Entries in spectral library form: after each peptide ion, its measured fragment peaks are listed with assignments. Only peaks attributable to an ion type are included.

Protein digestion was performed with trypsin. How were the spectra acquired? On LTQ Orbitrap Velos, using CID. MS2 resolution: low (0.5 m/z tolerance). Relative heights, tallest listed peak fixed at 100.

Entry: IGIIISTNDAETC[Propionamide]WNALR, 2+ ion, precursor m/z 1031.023
359.17 | 6 "y3"
397.14 | 18 "b4"
398.14 | 4 "b4 isotope"
473.32 | 18 "y4"
482.36 | 7 "a5"
510.29 | 12 "b5"
511.33 | 4 "b5 isotope"
659.30 | 29 "y5"
660.41 | 7 "y5 isotope"
680.50 | 5 "b7-18"
776.51 | 5 "y13^2"
833.28 | 58 "y6"
834.42 | 13 "y6 isotope"
889.66 | 19 "y15^2"
927.50 | 17 "b9"
928.55 | 7 "b9 isotope"
934.44 | 63 "y7"
935.46 | 26 "y7 isotope"
980.65 | 4 "b10-18"
998.54 | 7 "b10"
1045.45 | 5 "y8-18"
1063.50 | 37 "y8"
1064.52 | 19 "y8 isotope"
1110.65 | 6 "b11-17"
1117.54 | 4 "y9-17"
1127.59 | 14 "b11"
1128.56 | 9 "b11 isotope"
1134.52 | 36 "y9"
1135.51 | 22 "y9 isotope"
1210.63 | 5 "b12-18"
1228.57 | 9 "b12"
1229.64 | 5 "b12 isotope"
1249.58 | 30 "y10"
1250.58 | 16 "y10 isotope"
1363.56 | 39 "y11"
1364.60 | 28 "y11 isotope"
1384.60 | 5 "b13-18"
1402.70 | 8 "b13"
1403.69 | 4 "b13 isotope"
1464.66 | 39 "y12"
1465.63 | 23 "y12 isotope"
1533.77 | 7 "y13-18"
1534.61 | 10 "y13-17"
1535.71 | 6 "y13-17 isotope"
1551.68 | 100 "y13"
1552.65 | 73 "y13 isotope"
1570.78 | 4 "b14-18"
1588.76 | 7 "b14"
1589.78 | 6 "b14 isotope"
1647.70 | 6 "y14-17"
1664.77 | 28 "y14"
1665.73 | 26 "y14 isotope"
1702.85 | 5 "b15"
1703.94 | 5 "b15 isotope"
1773.86 | 7 "b16"
1774.81 | 4 "b16 isotope"
Estimated confidence: confident